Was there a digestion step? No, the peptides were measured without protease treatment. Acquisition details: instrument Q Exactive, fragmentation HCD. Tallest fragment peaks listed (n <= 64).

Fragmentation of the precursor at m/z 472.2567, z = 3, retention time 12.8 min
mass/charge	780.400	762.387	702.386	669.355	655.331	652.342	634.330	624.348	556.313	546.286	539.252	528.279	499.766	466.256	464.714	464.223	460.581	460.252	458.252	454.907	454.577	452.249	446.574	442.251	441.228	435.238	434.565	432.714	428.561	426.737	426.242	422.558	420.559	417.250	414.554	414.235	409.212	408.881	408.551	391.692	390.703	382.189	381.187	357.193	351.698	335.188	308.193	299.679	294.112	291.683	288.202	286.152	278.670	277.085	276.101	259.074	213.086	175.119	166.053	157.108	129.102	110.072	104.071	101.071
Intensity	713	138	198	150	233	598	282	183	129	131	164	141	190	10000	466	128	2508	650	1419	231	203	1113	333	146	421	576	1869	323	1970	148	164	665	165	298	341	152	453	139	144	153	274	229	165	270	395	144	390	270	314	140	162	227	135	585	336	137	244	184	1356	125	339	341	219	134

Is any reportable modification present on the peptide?
No reportable modification.

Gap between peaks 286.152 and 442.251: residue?
Here the gap is 156.099, a match for arginine (R) with its residue mass of 156.101.

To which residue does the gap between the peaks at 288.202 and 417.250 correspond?
gap=129.048; residue=glutamate (E); residue mass=129.043

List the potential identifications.
RERRDREERL, 90%

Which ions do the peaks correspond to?
286.152 [b2] | 288.202 [y2] | 299.679 [b4++] | 351.698 [y5++] | 357.193 [b5++] | 409.212 [y6++] | 417.250 [y3] | 426.242 [b6-H2O++] | 426.737 [b6-NH3++] | 435.238 [b6++] | 442.251 [b3] | 466.256 [precursor-H2O+++] | 499.766 [b7++] | 528.279 [y4-H2O] | 546.286 [y4] | 556.313 [y8-H2O++] | 702.386 [y5]
Probably mixed in: KDHASIQM[+15.9949] [z=2] - 166.053 [y1] | 294.112 [y2] | 381.187 [b3] | 539.252 [b5] | 652.342 [b6] | 780.400 [b7]